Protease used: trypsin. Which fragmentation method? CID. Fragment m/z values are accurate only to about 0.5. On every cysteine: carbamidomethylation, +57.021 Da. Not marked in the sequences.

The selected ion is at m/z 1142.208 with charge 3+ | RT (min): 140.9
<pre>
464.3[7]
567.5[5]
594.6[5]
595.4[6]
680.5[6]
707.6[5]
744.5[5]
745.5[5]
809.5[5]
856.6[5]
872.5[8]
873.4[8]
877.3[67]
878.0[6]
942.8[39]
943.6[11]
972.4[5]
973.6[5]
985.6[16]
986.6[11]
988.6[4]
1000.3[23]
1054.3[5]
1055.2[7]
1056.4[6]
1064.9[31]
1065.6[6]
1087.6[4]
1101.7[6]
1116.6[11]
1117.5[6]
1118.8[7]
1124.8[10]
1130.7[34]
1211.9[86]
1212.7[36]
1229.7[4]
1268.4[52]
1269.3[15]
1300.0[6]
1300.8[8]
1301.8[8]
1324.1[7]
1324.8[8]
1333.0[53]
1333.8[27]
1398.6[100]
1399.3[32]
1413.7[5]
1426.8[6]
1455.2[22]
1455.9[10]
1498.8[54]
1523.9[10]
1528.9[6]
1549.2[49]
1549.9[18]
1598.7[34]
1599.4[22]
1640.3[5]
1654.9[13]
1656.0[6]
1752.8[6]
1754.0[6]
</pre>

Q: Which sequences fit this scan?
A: QTVTSLMEIMYEDMPQNLAEQYEIYKEK
Match confidence: 0.99
Alternatives: none close

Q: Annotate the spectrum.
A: y4 = 567.5 | y5 = 680.5 | y6 = 809.5 | y7 = 972.4 | y9 = 1229.7 | y10 = 1300.8 | y11 = 1413.7 | y11(2+) = 707.6 | y14 = 1752.8 | y14(2+) = 877.3 | y15(2+) = 942.8 | y16(2+) = 1000.3 | y17(2+) = 1064.9 | y19(2+) = 1211.9 | y20(2+) = 1268.4 | y21(2+) = 1333.0 | y22(2+) = 1398.6 | y25(2+) = 1549.2 | y26(2+) = 1598.7 | b12 = 1426.8 | b7-17 = 744.5 | b8-18 = 872.5 | b9-18 = 985.6 | b10-18 = 1116.6 | b9-18 iso1 = 986.6 | y10 iso1 = 1301.8 | y14 iso1 = 1754.0

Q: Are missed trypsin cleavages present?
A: 1 in total, after K26.

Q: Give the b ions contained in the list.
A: b12.